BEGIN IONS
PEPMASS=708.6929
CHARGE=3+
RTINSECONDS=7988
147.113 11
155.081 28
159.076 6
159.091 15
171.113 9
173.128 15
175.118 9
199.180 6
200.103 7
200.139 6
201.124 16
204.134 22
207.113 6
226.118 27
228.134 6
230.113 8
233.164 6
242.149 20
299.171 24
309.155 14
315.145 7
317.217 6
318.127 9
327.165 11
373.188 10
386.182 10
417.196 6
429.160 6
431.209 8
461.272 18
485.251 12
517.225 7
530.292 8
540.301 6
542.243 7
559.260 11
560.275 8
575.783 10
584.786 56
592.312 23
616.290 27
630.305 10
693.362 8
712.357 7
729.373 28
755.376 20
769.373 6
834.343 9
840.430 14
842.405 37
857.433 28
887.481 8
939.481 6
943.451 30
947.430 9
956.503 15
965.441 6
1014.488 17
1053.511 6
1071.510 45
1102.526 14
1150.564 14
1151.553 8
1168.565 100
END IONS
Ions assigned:
ion	m/z
y_1 +K	147.113
y_2 +G	204.134
y_3 +I	317.217
y_5 +GS	461.272
y_6 +M	592.312
y_7 +Y	755.376
y_8 +S	842.405
y_9 +T	943.451
y_10 +A	1014.488
y_11 +G	1071.510
y_12 +P	1168.565
y_12²⁺	584.786
b_2 +VA	171.113
b_3 +Q	299.171
b_4 +W	485.251
b_5 +M	616.290
b_6 +L	729.373
b_7 +Q	857.433
b_8 +V	956.503
y_11-H2O	1053.511
y_12-H2O	1150.564
y_12-H2O²⁺	575.783
b_8-NH3	939.481
PG internal	155.081
SI-CO internal	173.128
AQ internal	200.103
QV-CO internal	200.139
SI internal	201.124
PGA internal	226.118
QV internal	228.134
GAT internal	230.113
LQ internal	242.149
QW internal	315.145
WM internal	318.127
PGAT internal	327.165
MLQ internal	373.188
AQW internal	386.182
WML internal	431.209
AQWM internal	517.225
W immonium	159.091
Peptide candidates:
1) VAQWMLQVPGATSYMGSIGK (very high, 99%)
PTMs: none; Elemental formula: C95H150N24O27S2; Precursor error: +1.2 ppm; Share of listed intensity explained: 80%; Bonds covered: 17 of 19; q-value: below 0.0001; Residues whose order the peaks leave open: V1-A2, G16-S17

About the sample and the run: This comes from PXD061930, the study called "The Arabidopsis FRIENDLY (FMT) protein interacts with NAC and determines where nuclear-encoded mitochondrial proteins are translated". The material is from Arabidopsis thaliana. The study asks which proteins are near the Arabidopsis FRIENDLY (FMT) protein during translation, using TurboID proximity labelling. Seedlings expressing Turbo-FMT or the Turbo-YFP control were labelled with biotin, with or without prior cycloheximide to block translation. Biotinylated proteins were purified and identified by LC-MS/MS. enzyme=trypsin. Run on Q Exactive Plus.